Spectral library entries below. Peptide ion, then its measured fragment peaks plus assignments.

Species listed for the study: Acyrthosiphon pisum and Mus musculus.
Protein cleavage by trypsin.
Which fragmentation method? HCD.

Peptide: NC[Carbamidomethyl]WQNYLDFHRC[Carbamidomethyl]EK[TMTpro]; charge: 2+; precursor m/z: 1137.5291
m=110.0712 h=9 "imm(H)"
m=115.0501 h=9
m=159.0915 h=47 "imm(W)"
m=178.0531 h=22
m=210.0252 h=17
m=230.1701 h=46
m=247.0859 h=13 "a2"
m=275.0808 h=97 "b2"
m=305.2143 h=20 "whole tag"
m=370.1510 h=14
m=388.2877 h=15
m=451.3198 h=30 "y1"
m=461.1600 h=34 "b3"
m=580.3613 h=9 "y2"
m=589.2184 h=13 "b4"
m=590.8141 h=39
m=591.3156 h=42
m=659.3138 h=10
m=703.2637 h=9 "b5"
m=740.3926 h=25 "y3"
m=748.3185 h=8
m=786.9019 h=12
m=835.4107 h=9
m=843.9227 h=13
m=866.3246 h=12 "b6"
m=879.4725 h=12 "y4-NH3"
m=896.4933 h=26 "y4"
m=907.9528 h=11
m=1000.9930 h=35
m=1008.4779 h=11
m=1016.5274 h=9 "y5-NH3"
m=1024.5015 h=20
m=1025.5034 h=51
m=1026.5045 h=55
m=1033.5531 h=25 "y5"
m=1081.0084 h=20
m=1084.5430 h=10
m=1092.5288 h=10
m=1120.5101 h=10
m=1121.0055 h=22
m=1129.0242 h=19 "prec-NH3++"
m=1129.5173 h=100
m=1163.5978 h=11 "y6-NH3"
m=1180.6215 h=67 "y6"
m=1181.6241 h=70 "y6 iso1"
m=1278.6217 h=9 "y7-NH3"
m=1279.6256 h=10 "y7-NH3 iso1"
m=1295.6478 h=29 "y7"
m=1296.6511 h=36 "y7 iso1"
m=1408.7319 h=25 "y8"
m=1409.7357 h=32 "y8 iso1"
m=1535.6659 h=10
m=1571.7970 h=13 "y9"
m=1572.7971 h=27
m=1669.8176 h=11
m=1685.8373 h=16 "y10"
m=1686.8406 h=38
m=1796.7200 h=8
m=1797.8938 h=8
m=1814.9020 h=15
m=1824.7349 h=14
m=1842.7507 h=18
m=2118.9294 h=9
m=2119.9309 h=16
Probability: 99%

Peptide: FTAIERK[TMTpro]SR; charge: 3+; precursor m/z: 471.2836
m=110.0713 h=48
m=112.0869 h=7 "imm(R-NH3)"
m=113.0709 h=9
m=115.0212 h=8
m=120.0808 h=100 "imm(F)"
m=136.0757 h=9
m=147.1128 h=4
m=157.1336 h=5
m=158.0923 h=4 "y1-NH3"
m=160.0427 h=14
m=169.0318 h=5
m=175.1189 h=20 "y1"
m=176.0199 h=23
m=176.1070 h=22
m=178.0533 h=39
m=192.0148 h=6
m=210.0254 h=10
m=221.1285 h=21 "a2"
m=230.1701 h=6
m=231.1128 h=12 "b2-H2O"
m=249.1233 h=8 "b2"
m=260.0410 h=15
m=261.0251 h=9
m=278.0516 h=13
m=302.1498 h=9 "b3-H2O"
m=305.2145 h=7 "whole tag"
m=388.2883 h=5
m=388.5774 h=6 "y7+++"
m=422.2600 h=8 "y8+++"
m=425.7812 h=5 "y4++"
m=434.2574 h=5
m=451.3199 h=12
m=465.2792 h=8 "prec-H2O+++"
m=481.7888 h=5 "y5-NH3++"
m=491.3152 h=5
m=506.3232 h=6
m=538.3306 h=8 "y6-NH3++"
m=546.8464 h=5 "y6++"
m=551.2932 h=6
m=563.3676 h=4
m=573.8497 h=23 "y7-NH3++"
m=582.3629 h=20 "y7++"
m=602.8704 h=5
m=619.8572 h=8
m=620.3515 h=23
m=623.3704 h=5
m=624.3730 h=23 "y8-NH3++"
m=625.8526 h=10
m=628.3637 h=8
m=628.8627 h=82
m=632.8865 h=22 "y8++"
m=643.3619 h=11
m=650.3613 h=4
m=651.3652 h=5
m=763.4431 h=4
m=764.4493 h=6
m=780.4918 h=7
m=784.5042 h=14
m=785.5040 h=25
m=807.4540 h=5
m=853.5111 h=4
m=991.5764 h=11
m=1092.6238 h=9
m=1100.6165 h=4
Probability: 99%

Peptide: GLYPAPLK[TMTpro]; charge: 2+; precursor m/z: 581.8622
m=110.0712 h=4
m=115.0866 h=3
m=119.0491 h=3
m=120.0807 h=3
m=136.0756 h=99 "imm(Y)"
m=141.1022 h=26 "internal PA-CO"
m=143.1178 h=9 "a2"
m=155.0814 h=1
m=169.0971 h=21 "internal PA"
m=171.1127 h=5 "b2"
m=175.1188 h=4
m=183.1491 h=22 "internal PL-CO"
m=187.1076 h=2
m=194.6476 h=1
m=197.1285 h=2
m=211.1441 h=9 "internal PL"
m=226.1186 h=2
m=230.1701 h=5
m=232.1115 h=1
m=233.1284 h=5 "internal YP-CO"
m=246.1271 h=3
m=261.1234 h=8 "internal YP"
m=266.1499 h=2 "internal PAP"
m=268.1656 h=2
m=289.1546 h=2
m=305.2143 h=6 "whole tag"
m=311.2078 h=2
m=316.1656 h=4 "b3-H2O"
m=331.2320 h=64
m=332.1604 h=4 "internal YPA"
m=334.1761 h=5 "b3"
m=339.2026 h=2
m=359.2401 h=3
m=366.7505 h=6 "y4++"
m=388.2881 h=5
m=403.2341 h=2 "a4"
m=415.2770 h=2 "y5++"
m=431.2290 h=3 "b4"
m=432.2938 h=2
m=450.3162 h=1
m=451.3198 h=72 "y1"
m=461.3043 h=3
m=474.2702 h=2
m=496.8089 h=1 "y6++"
m=506.3384 h=1
m=507.3384 h=2
m=534.3571 h=7
m=545.3042 h=3
m=564.4037 h=43 "y2"
m=574.3884 h=2
m=643.4464 h=2 "y3-H2O"
m=644.3713 h=2
m=660.4532 h=1
m=661.4562 h=100 "y3"
m=662.4149 h=2
m=732.4935 h=21 "y4"
m=788.4698 h=2
m=804.4023 h=4
m=805.4056 h=4
m=829.5462 h=20 "y5"
m=917.4867 h=1
m=918.4901 h=3
m=1007.4752 h=1
m=1081.5532 h=1
Probability: 99%

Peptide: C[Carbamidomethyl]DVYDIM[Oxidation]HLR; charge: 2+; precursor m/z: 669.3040
m=110.0713 h=16 "imm(H)"
m=116.0165 h=4
m=120.0808 h=3
m=136.0757 h=21 "imm(Y)"
m=139.0502 h=6
m=157.0608 h=10
m=167.0815 h=2
m=175.1190 h=21 "y1"
m=178.0533 h=14
m=185.0558 h=26
m=187.1078 h=5
m=204.0803 h=3
m=210.0254 h=7
m=213.0330 h=3
m=229.1296 h=6
m=229.1548 h=3
m=230.0595 h=29
m=235.1443 h=3
m=248.0701 h=15 "a2"
m=251.1504 h=2 "internal HL"
m=258.0545 h=5 "b2-H2O"
m=259.0385 h=7
m=272.1844 h=4
m=276.0650 h=100 "b2"
m=279.0979 h=3 "internal YD"
m=288.2032 h=9 "y2"
m=305.2147 h=3
m=312.1015 h=3
m=329.1281 h=6
m=330.1120 h=4
m=334.1877 h=2
m=347.1385 h=17 "a3"
m=357.1231 h=3 "b3-H2O"
m=375.1335 h=35 "b3"
m=378.1665 h=3 "internal DVY"
m=408.2357 h=5 "y3-NH3"
m=425.2622 h=14 "y3"
m=451.3201 h=3
m=481.2761 h=3
m=482.2399 h=3 "y7++"
m=491.2732 h=4
m=508.2993 h=19 "y4-CH4SO"
m=572.2979 h=10 "y4"
m=604.3568 h=3
m=612.2779 h=3
m=621.3835 h=46 "y5-CH4SO"
m=653.2241 h=3 "b5"
m=685.3817 h=16 "y5"
m=719.3841 h=4
m=725.3621 h=3
m=736.4101 h=55 "y6-CH4SO"
m=778.4213 h=3
m=800.4084 h=24 "y6"
m=882.4474 h=6
m=899.4736 h=91 "y7-CH4SO"
m=909.4597 h=3
m=948.4500 h=2
m=963.4721 h=29 "y7"
m=981.5160 h=2
m=998.5426 h=34 "y8-CH4SO"
m=1062.5411 h=8 "y8"
m=1081.4471 h=3
m=1113.5696 h=16 "y9-CH4SO"
m=1177.5681 h=4 "y9"
Probability: 99%

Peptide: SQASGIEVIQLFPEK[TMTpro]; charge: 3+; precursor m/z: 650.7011
m=110.0713 h=19
m=120.0808 h=75 "imm(F)"
m=136.0757 h=14
m=143.1179 h=5
m=173.0921 h=14
m=175.1189 h=10
m=178.0533 h=12
m=181.0608 h=7
m=199.0713 h=4 "b2-NH3"
m=199.1077 h=9 "internal PE-CO"
m=201.0871 h=12
m=201.1233 h=9 "internal EV-CO"
m=210.0253 h=6
m=214.1553 h=4 "internal IQ-CO"
m=215.1391 h=11
m=216.0980 h=22 "b2"
m=227.1027 h=7 "internal PE"
m=229.1182 h=6 "internal EV"
m=229.1547 h=7
m=230.1703 h=14
m=242.1500 h=13 "internal IQ"
m=244.0929 h=5
m=287.1352 h=6 "b3"
m=305.2146 h=17 "whole tag"
m=330.1295 h=7
m=336.1556 h=12
m=339.2115 h=23 "y3++"
m=388.2881 h=15
m=451.3202 h=55 "y1"
m=499.2991 h=6
m=520.3053 h=26
m=525.2999 h=9
m=544.2723 h=5 "b6"
m=548.3368 h=8
m=557.2928 h=4
m=562.3522 h=6 "y2-H2O"
m=564.4044 h=8
m=565.2724 h=4
m=580.3627 h=26 "y2"
m=596.3516 h=20
m=623.3508 h=17
m=633.3522 h=7
m=638.3840 h=5
m=655.3050 h=6 "b7-H2O"
m=673.3152 h=15 "b7"
m=677.4160 h=100 "y3"
m=695.4055 h=11 "y9-NH3++"
m=702.3314 h=6
m=712.4313 h=9
m=734.5096 h=8
m=746.4364 h=5
m=754.3734 h=7 "b8-H2O"
m=755.3633 h=5 "b8-NH3"
m=772.3836 h=20 "b8"
m=776.4479 h=5
m=777.3894 h=5
m=824.4833 h=14 "y4"
m=885.4670 h=6 "b9"
m=902.4120 h=12
m=931.4996 h=5
m=938.6004 h=6
m=1015.4950 h=11
m=1128.5796 h=5
m=1229.6294 h=6
Probability: 99%